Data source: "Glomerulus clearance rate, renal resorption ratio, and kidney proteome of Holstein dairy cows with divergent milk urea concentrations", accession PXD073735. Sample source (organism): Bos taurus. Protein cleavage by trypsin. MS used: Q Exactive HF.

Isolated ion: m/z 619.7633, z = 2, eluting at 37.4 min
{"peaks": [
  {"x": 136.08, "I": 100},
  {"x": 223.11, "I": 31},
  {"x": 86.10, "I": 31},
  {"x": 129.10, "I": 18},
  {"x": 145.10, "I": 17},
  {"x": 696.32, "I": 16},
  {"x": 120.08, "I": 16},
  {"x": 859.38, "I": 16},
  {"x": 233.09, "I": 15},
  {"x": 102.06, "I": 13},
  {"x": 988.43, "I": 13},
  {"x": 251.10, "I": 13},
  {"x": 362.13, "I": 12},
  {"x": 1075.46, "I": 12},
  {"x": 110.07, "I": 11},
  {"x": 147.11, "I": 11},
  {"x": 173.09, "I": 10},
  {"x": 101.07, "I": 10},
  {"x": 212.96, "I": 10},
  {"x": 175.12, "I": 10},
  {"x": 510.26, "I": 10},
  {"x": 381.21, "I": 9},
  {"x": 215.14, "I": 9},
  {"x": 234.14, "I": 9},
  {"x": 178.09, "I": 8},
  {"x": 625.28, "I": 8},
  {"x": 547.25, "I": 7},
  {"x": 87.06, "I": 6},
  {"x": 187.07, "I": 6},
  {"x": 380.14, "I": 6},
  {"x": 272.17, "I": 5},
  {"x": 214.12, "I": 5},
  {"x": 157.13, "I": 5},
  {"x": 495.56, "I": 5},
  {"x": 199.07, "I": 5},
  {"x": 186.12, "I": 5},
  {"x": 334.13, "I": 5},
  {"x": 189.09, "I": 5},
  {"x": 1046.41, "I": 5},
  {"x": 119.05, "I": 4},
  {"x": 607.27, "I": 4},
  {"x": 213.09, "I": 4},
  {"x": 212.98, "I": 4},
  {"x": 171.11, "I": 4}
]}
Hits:
* YSEYADEFSK (prob. 0.99)
Modifications: none
Explained intensity: 64%
From protein: Myotubularin related protein 6 (MTMR6, A0AAA9S5S3)
Protein positions: 633-642
Precursor neutral mass: 1237.512 Da
Annotated peaks:
mz,ion
147.11,y(1)
234.14,y(2)
381.21,y(3)
510.26,y(4)
625.28,y(5)
696.32,y(6)
859.38,y(7)
988.43,y(8)
1075.46,y(9)
251.10,b(2)
380.14,b(3)
129.10,y(1)-H2O
607.27,y(5)-H2O
233.09,b(2)-H2O
362.13,b(3)-H2O
223.11,a(2)
187.07,AD internal
102.06,immonium E
120.08,immonium F
136.08,immonium Y